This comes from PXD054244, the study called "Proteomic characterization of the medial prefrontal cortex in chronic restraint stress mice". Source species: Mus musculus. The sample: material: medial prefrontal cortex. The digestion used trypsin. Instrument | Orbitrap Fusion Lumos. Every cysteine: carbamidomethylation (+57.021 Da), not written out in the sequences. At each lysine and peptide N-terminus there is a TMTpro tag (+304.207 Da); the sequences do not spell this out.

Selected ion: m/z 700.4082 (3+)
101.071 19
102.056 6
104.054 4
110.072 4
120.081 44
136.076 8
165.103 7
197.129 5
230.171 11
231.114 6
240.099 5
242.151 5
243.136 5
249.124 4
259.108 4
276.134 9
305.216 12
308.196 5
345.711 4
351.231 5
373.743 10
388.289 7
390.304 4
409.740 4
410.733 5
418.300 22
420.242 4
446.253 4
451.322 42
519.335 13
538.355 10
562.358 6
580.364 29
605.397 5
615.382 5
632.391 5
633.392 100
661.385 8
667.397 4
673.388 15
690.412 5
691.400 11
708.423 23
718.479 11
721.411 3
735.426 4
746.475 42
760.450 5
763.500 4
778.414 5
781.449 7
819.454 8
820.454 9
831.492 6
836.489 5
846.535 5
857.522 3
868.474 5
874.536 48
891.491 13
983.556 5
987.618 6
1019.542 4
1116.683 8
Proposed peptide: LTNIQIEFQQEK, confident
Modified residues: only the fixed ones | Chemical formula: C82[13C]14H157N19[15N]4O28 | Mass error: +5.1 ppm | Matched intensity: 68% | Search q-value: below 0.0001 | Protein: Janus kinase and microtubule-interacting protein 1 (Jakmip1, Q8BVL9) | Organism: Mus musculus | Order not shown by the fragments: T2-N3
Matched peaks: 451.322 y1, 580.364 y2, 708.423 y3, 836.489 y4, 983.556 y5, 418.300 b1, 633.392 b3, 746.475 b4, 874.536 b5, 987.618 b6, 562.358 y2-18, 690.412 y3-18, 691.400 y3-17, 345.711 y3-18(2+), 819.454 y4-17, 409.740 y4-18(2+), 615.382 b3-18, 390.304 a1, 605.397 a3, 718.479 a4, 846.535 a5, 242.151 internal IQ, 243.136 internal IE, 276.134 internal FQ, 101.071 imm Q, 102.056 imm E, 120.081 imm F, 305.216 cleaved tag